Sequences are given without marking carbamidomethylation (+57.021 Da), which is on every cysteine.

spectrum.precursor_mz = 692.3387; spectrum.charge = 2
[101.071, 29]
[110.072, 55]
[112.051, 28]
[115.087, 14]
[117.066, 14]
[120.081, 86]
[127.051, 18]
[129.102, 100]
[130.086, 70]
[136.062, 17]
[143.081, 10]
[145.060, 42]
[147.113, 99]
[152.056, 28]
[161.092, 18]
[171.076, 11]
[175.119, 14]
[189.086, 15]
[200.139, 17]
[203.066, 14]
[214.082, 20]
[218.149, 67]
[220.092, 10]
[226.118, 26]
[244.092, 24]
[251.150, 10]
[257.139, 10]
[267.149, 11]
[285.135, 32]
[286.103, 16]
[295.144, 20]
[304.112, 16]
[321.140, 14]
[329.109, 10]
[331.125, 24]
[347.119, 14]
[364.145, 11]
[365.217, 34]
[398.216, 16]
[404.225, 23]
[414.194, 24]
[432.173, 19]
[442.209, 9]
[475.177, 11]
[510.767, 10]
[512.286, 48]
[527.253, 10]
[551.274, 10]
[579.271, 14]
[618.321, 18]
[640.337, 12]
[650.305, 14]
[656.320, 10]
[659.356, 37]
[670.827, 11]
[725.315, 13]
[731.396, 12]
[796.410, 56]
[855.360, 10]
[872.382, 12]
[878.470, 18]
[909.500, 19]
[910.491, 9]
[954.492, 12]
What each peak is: 147.11 -> y1 +K, 218.15 -> y2 +A, 365.22 -> y3 +F, 512.29 -> y4 +F, 659.36 -> y5 +F, 796.41 -> y6 +H, 909.50 -> y7 +I, 145.06 -> b1 +[Carbamyl]-T, 347.12 -> b3 +SD, 475.18 -> b4 +Q, 725.32 -> b6 +IH, 872.38 -> b7 +F, 129.10 -> y1-H2O, 130.09 -> y1-NH3, 200.14 -> y2-H2O, 510.77 -> y8-NH3++, 214.08 -> b2-H2O, 329.11 -> b3-H2O, 855.36 -> b7-NH3, 117.07 -> a1, 203.07 -> internal SD, 244.09 -> internal DQ, 251.15 -> internal IH, 257.14 -> internal HF-CO, 267.15 -> internal FF-CO, 285.14 -> internal HF, 295.14 -> internal FF, 331.13 -> internal SDQ, 398.22 -> internal IHF, 442.21 -> internal FFF, 579.27 -> internal HFFF, 101.07 -> Imm-Q, 110.07 -> Imm-H, 120.08 -> Imm-F
Best match: [Carbamyl]-TSDQIHFFFAK (0.99)
Modifications: carbamylation on the N-terminus
Monoisotopic mass: 1382.6619 Da
Error: +0.7 ppm
Intensity explained: 69%
Protein match: Antithrombin-III (SERPINC1, P01008)
Species: Homo sapiens

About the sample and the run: Taxonomy: Homo sapiens. Sample details: material: lung tissue; clinical group: lung squamous cell carcinoma tumor; method: label-free LC-MS/MS, Q Exactive, basic reversed-phase fractionation; fraction: bRPLC fraction 05. Digestion enzyme: trypsin. Note that fragmentation was by HCD.